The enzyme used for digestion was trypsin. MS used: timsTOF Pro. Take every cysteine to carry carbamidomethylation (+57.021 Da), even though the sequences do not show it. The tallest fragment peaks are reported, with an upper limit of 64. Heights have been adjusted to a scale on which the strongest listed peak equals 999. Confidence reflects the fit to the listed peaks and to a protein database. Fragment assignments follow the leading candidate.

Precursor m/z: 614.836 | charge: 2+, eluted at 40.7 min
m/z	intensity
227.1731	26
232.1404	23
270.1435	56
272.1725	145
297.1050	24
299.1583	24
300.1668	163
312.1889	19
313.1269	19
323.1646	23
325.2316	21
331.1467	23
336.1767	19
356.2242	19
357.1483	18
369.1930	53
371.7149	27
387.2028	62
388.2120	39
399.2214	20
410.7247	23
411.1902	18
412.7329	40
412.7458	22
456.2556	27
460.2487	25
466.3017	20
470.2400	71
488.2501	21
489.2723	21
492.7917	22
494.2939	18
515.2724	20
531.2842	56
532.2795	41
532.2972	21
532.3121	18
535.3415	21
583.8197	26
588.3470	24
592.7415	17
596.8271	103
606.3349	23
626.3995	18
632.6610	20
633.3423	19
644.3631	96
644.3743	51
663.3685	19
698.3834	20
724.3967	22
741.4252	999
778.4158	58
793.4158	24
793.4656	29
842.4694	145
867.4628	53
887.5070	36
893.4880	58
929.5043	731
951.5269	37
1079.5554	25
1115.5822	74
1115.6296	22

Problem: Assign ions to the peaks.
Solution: 232.1404 = y2 +GR, 531.2842 = y5 +LAN[+0.9840], 644.3743 = y6 +I, 741.4252 = y7 +P, 842.4694 = y8 +T, 929.5043 = y9 +S, 1115.5822 = y10 +W, 300.1668 = b2 +LW, 387.2028 = b3 +S, 488.2501 = b4 +T, 698.3834 = b6 +PI, 724.3967 = y7-NH3, 412.7329 = y8-H2O^2, 456.2556 = y9-H2O^2, 369.1930 = b3-H2O, 470.2400 = b4-H2O, 793.4656 = b7-H2O, 272.1725 = a2, 227.1731 = int(IL), 312.1889 = int(TPI), 399.2214 = int(STPI)

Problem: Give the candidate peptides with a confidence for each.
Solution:
* LWSTPILAN[+0.9840]GR	good, 95%

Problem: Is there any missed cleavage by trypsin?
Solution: Missed sites: 0.

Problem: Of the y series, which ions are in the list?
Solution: y2, y5, y6, y7, y8, y9 and y10.

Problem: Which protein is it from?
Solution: Beta-barrel assembly machine (BAM) protein BamB (bamB, A0A0H3C8T6), residues 412 to 422.